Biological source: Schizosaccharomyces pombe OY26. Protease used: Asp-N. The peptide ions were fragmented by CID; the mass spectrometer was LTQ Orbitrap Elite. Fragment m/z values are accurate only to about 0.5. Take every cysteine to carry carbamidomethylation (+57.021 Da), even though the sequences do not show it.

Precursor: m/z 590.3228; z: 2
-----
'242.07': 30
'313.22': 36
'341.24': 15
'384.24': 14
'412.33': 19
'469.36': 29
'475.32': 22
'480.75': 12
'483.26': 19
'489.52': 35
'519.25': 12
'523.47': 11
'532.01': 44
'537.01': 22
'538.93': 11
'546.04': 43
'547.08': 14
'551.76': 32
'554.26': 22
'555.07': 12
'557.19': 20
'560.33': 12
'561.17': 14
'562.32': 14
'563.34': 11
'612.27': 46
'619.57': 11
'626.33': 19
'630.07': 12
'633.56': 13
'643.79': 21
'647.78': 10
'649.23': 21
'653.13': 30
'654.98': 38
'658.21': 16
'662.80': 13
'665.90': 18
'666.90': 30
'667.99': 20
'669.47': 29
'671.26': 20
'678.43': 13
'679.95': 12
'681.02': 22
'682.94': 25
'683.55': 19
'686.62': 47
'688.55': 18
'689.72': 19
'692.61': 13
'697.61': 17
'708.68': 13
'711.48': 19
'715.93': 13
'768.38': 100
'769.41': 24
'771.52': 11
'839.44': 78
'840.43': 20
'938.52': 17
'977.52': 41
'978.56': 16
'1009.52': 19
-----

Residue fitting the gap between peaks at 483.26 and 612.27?
The separation is 129.01, consistent with glutamate (E) at residue mass 129.04.

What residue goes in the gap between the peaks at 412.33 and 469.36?
Delta = 57.03; match: glycine (G) (residue mass 57.02).

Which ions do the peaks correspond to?
768.38 -> y7, 839.44 -> y8, 612.27 -> y5, 532.01 -> b11^2+ or y11-H2O^2+, 313.22 -> a4, 242.07 -> b3, 469.36 -> b6, 769.41 -> y7 13C, 840.43 -> y8 13C, 711.48 -> y6, 483.26 -> y4, 412.33 -> b5, 1009.52 -> y10, 938.52 -> y9, 341.24 -> b4, 384.24 -> y3 or a5

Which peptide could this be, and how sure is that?
1. VAAVAGVEVEHV (prob. 0.99)